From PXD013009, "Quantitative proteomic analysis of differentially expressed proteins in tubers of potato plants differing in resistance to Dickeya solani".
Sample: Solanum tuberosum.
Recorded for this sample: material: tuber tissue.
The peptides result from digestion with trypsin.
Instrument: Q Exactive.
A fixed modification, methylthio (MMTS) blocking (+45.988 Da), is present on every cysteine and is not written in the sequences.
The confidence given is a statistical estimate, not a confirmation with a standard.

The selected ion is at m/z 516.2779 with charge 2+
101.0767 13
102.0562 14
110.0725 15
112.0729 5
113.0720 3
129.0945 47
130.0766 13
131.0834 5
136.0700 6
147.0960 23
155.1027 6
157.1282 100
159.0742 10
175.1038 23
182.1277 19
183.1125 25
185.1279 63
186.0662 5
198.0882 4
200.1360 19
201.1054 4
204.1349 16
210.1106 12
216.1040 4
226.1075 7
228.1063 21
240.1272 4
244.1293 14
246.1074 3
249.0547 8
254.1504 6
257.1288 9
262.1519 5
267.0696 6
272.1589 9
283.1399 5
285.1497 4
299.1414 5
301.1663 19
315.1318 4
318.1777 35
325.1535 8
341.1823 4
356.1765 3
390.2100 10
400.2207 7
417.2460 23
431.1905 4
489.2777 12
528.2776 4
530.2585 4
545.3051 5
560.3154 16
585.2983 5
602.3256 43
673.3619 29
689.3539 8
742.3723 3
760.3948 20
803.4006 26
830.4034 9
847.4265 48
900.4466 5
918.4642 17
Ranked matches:
  LASSAGQVNGK | confident
Modified residues: none | Molecular formula: C42H74N14O16 | Calculated monoisotopic mass: 1030.5407 Da | Backbone bonds with an ion: 9 of 10 | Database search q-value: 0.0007 | Source protein: Multicopper oxidase (KY290_023668, A0ABQ7V7X5) | Position in protein: 352-362 | Measured neutral mass: 1030.541 Da | Order not shown by the fragments: G10-K11
Peak annotations:
ion	m/z
y2	204.1349
y3	318.1777
y4	417.2460
y5	545.3051
y6	602.3256
y7	673.3619
y8	760.3948
y9	847.4265
y10	918.4642
b2	185.1279
b3	272.1589
y4-NH3	400.2207
y5-NH3	528.2776
y6-NH3	585.2983
y9-NH3	830.4034
y10-H2O	900.4466
b3-H2O	254.1504
b4-H2O	341.1823
int. ASS	246.1074